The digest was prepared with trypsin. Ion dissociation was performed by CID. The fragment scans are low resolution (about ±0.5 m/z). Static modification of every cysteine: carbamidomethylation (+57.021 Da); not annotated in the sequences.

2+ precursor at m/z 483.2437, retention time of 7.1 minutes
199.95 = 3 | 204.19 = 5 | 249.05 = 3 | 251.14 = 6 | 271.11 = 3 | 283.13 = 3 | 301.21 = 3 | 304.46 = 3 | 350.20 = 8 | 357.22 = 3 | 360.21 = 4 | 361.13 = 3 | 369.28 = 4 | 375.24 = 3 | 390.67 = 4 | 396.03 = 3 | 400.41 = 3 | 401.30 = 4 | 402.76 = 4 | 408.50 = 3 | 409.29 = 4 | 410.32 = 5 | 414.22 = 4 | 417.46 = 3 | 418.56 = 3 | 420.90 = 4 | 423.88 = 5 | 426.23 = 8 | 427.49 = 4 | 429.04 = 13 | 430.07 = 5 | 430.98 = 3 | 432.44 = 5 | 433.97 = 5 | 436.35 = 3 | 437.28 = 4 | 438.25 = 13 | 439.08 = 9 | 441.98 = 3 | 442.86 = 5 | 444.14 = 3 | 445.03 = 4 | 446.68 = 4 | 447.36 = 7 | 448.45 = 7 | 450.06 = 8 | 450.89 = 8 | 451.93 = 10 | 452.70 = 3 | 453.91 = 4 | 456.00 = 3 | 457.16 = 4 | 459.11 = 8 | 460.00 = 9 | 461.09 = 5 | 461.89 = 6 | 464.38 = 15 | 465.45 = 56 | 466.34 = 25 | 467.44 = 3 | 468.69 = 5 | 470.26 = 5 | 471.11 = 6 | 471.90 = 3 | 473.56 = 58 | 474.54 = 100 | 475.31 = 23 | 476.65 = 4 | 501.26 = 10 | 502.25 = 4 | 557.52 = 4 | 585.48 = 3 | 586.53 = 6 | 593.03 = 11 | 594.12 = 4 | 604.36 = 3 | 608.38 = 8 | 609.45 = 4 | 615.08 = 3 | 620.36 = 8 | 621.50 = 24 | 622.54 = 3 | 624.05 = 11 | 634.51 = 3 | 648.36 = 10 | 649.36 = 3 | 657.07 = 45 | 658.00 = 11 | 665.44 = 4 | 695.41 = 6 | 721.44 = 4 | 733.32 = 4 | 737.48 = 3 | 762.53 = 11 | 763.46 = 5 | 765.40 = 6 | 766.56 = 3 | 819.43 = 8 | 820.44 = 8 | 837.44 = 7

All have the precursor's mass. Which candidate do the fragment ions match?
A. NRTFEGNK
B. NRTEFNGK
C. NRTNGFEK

It's B: NRTEFNGK. A count of matched b and y ions gives 8 for A, 12 for B and 6 for C.

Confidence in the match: firm
Peak labels: y2 204.19 | b2 271.11 | y3-NH3 301.21 | y7++ 426.23 | y4 465.45 | precursor-H2O++ 474.54 | b4 501.26 | b4 M+1 502.25 | b5 648.36 | b5 M+1 649.36 | y6 695.41 | b6 762.53 | b6 M+1 763.46 | b7 819.43